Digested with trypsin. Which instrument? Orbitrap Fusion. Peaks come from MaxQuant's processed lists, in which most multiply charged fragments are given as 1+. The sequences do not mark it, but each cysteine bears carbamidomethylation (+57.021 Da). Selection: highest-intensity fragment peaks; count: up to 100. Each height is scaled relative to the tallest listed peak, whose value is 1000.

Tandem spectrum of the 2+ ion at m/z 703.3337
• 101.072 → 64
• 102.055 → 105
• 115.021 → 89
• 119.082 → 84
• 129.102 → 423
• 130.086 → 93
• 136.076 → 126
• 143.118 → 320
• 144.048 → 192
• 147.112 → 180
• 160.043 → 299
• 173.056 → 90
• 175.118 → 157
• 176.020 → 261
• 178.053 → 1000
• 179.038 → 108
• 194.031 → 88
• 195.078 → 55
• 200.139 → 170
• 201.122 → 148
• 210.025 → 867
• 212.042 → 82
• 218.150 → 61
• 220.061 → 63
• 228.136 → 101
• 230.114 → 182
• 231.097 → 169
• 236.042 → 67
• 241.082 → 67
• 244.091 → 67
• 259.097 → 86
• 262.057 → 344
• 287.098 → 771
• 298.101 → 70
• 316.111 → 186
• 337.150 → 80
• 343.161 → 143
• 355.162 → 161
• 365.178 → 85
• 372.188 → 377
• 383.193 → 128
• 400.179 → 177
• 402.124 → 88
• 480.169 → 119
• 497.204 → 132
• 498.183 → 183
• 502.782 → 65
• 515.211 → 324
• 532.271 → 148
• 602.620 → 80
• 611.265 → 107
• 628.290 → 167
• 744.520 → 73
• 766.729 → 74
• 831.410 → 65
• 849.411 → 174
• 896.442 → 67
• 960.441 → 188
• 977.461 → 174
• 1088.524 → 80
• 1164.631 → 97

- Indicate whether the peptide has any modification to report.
  Yes, record oxidation on M6.

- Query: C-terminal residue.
  That is lysine (K).

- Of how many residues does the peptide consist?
  A total of 13 residues.

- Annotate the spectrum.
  {"y1 +K": 147.112, "y2 +A": 218.150, "y5 +NEA": 532.271, "y8 +M[Oxidation]GL": 849.411, "y9 +Q": 977.461, "b3 +EEG": 316.111, "y1-H2O": 129.102, "y1-NH3": 130.086, "y2-H2O": 200.139, "y2-NH3": 201.122, "y8-H2O": 831.410, "y9-NH3": 960.441, "b2-H2O": 241.082, "b3-H2O": 298.101, "a1": 102.055, "a2": 231.097, "Q immonium": 101.072}

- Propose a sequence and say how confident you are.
  EEGIQM[Oxidation]GLNEAAK
P(correct): 0.99

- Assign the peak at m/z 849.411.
  The peak at m/z 849.411 belongs to y8, i.e. the last 8 residues (MGLNEAAK), charge 1+.

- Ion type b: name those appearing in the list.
  b3.

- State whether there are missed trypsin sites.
  No missed sites.

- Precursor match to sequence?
  The theoretical m/z is 703.3350, which gives an error of -1.9 ppm.